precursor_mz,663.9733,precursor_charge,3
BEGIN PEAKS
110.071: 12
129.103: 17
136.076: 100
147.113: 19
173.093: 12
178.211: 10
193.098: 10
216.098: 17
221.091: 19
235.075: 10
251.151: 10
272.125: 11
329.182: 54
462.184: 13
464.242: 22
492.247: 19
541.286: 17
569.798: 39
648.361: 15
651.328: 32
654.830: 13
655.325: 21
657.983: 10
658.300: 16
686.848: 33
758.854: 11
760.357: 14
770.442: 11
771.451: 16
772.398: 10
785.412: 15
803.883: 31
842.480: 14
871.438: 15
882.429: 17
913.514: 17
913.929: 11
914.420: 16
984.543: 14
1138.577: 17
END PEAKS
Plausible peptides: {"YGYSM[Oxidation]AYGPAQHAISTEK": "99%"}
PTMs: oxidation on M5
Formula: C88H128N22O29S
Error: +2.1 ppm
Share of listed intensity explained: 61%
Cleavages seen: 12 of 17
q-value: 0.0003
Observed mass: 1988.898 Da
Explained peaks: 110.071 (immonium H), 129.103 (y1-H2O), 136.076 (immonium Y), 147.113 (y1), 193.098 (a2), 221.091 (b2), 235.075 (SM[Oxidation] internal), 464.242 (y4), 541.286 (y10^2), 569.798 (y11^2), 648.361 (y6), 651.328 (y12^2), 657.983 (precursor-H2O^3), 658.300 (precursor-NH3^3), 686.848 (y13^2), 760.357 (y14^2), 785.412 (y7), 803.883 (y15^2), 913.929 (y17^2), 914.420 (y17^2 isotope), 1138.577 (y11)

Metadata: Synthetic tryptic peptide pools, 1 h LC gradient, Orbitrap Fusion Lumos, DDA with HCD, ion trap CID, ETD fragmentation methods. Sample conditions: run type: standard; material: synthetic tryptic peptide pool. The fragments were produced by HCD. Material: synthetic peptides.